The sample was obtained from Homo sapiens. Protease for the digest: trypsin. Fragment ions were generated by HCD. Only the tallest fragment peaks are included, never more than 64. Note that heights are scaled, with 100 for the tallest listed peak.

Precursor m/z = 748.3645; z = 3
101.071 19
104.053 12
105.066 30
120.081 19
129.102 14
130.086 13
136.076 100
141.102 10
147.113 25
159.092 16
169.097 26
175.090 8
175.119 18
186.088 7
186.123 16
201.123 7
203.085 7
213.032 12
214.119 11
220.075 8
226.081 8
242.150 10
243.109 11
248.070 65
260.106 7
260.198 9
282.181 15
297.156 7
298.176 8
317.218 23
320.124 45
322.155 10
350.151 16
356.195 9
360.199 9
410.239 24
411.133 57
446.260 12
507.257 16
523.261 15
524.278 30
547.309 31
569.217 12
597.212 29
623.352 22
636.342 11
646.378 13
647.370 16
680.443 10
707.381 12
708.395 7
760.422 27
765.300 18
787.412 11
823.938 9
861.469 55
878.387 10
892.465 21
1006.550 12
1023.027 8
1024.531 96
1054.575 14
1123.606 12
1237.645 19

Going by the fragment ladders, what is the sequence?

Precursor m/z 748.3645, charge 3+, neutral mass 2242.072 Da.

Reading from the C-terminal end, the y series starts at water plus a proton (19.018):
y1 147.113: +128.095 = K
y2 260.198: +113.085 = L/I
y3 317.218: +57.020 = G
y4 446.260: +129.042 = E
y5 547.309: +101.049 = T
y6 646.378: +99.069 = V
y7 760.422: +114.044 = N
y8 861.469: +101.047 = T
y9 1024.531: +163.062 = Y
y10 1123.606: +99.075 = V
y11 1237.645: +114.039 = N
From the last y ion to the whole peptide (MH+): 1005.43 = a stretch that the mass alone does not identify

b-ion ladder, read starting at the N-terminus, from a single proton (1.007):
b2 248.070: +247.063 = a gap (could be C(+57.02) + S, in either order)
b3 411.133: +163.063 = Y
b4 597.212: +186.079 = W
b6 765.300: +168.088 = a gap (could be A + P, in either order)
b7 878.387: +113.087 = L/I

From b 878.387, y 1237.645 and the neutral mass: 128.05 = Q

These singly charged ions give only part of the sequence: [gap 247.063]YW[gap 168.088]LQNVYTNVTEGLK. L is written for L/I.

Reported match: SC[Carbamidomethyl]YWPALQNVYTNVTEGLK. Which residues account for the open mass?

- SC[Carbamidomethyl]: calculated 247.063, observed 247.063
- PA: calculated 168.090, observed 168.088
Total: 2242.073 Da calculated, 2242.072 Da from the precursor.

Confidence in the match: 99%
Peak labels: 101.07 = immonium Q, 129.10 = y1-H2O+, 130.09 = y1-NH3+, 136.08 = immonium Y, 141.10 = internal PA-CO, 147.11 = y1+, 159.09 = immonium W, 169.10 = internal PA, 186.12 = internal NV-CO, 214.12 = internal NV, 220.08 = a2+, 242.15 = internal LQ, 243.11 = internal QN, 248.07 = b2+, 260.20 = y2+, 282.18 = internal PAL, 317.22 = y3+, 322.16 = internal YW-CO, 350.15 = internal YW, 356.20 = internal LQN, 410.24 = internal PALQ, 411.13 = b3+, 446.26 = y4+, 547.31 = y5+, 569.22 = a4+, 597.21 = b4+, 623.35 = internal PALQNV, 646.38 = y6+, 760.42 = y7+, 765.30 = b6+, 823.94 = y15++, 861.47 = y8+, 878.39 = b7+, 1024.53 = y9+, 1123.61 = y10+, 1237.65 = y11+
Probable co-eluting peptide: LSDVAQESEYLIGQALYANR, charge 3, m/z 747.38; its peaks: 175.12 = y1+, 201.12 = b2+, 360.20 = y3+, 523.26 = y4+, 636.34 = y5+, 707.38 = y6+, 892.47 = y8+